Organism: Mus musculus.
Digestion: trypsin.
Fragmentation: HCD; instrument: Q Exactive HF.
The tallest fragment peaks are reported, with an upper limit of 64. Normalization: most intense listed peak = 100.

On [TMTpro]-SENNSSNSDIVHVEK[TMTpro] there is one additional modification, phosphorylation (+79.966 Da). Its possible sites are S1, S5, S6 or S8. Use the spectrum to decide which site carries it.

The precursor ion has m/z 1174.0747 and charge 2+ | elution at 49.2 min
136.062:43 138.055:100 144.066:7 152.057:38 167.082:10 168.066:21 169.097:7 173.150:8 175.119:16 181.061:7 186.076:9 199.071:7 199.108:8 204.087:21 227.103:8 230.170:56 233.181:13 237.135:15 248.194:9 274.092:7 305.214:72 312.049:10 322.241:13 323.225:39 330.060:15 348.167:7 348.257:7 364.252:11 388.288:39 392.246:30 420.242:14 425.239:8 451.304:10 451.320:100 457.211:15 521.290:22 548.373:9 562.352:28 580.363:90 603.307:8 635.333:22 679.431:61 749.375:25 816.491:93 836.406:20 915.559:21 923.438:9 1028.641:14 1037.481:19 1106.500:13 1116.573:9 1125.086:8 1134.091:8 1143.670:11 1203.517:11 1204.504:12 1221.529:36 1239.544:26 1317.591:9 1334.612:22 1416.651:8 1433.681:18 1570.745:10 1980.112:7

The evidence from b6 at 923.438 and b7 at 1037.481 fits S8 and not S6. S8 fits b5 at 836.406, b6 at 923.438 and b7 at 1037.481; the alternative, S5, fails to. Putting the modification on S8 matches b1 at 392.246, b2 at 521.290 and b4 at 749.375; putting it on S1 does not. The peptide is [TMTpro]-SENNSSNS[Phospho]DIVHVEK[TMTpro], with the modification on S8.

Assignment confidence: 0.99
Assigned peaks: 451.320 -> y1 | 816.491 -> y4 | 580.363 -> y2 | 305.214 -> cleaved tag | 679.431 -> y3 | 1221.529 -> b9-98 | 392.246 -> b1 | 562.352 -> y2-18 | 749.375 -> b4 | 521.290 -> b2 | 635.333 -> b3 | 1334.612 -> b10-98 | 915.559 -> y5 | 836.406 -> b5 | 1037.481 -> b7 | 1433.681 -> b11-98 | 237.135 -> int. VH | 1028.641 -> y6 | 1106.500 -> b8-98 | 1143.670 -> y7 | 364.252 -> a1 | 1570.745 -> b12-98 | 923.438 -> b6 | 1125.086 -> precursor-98^2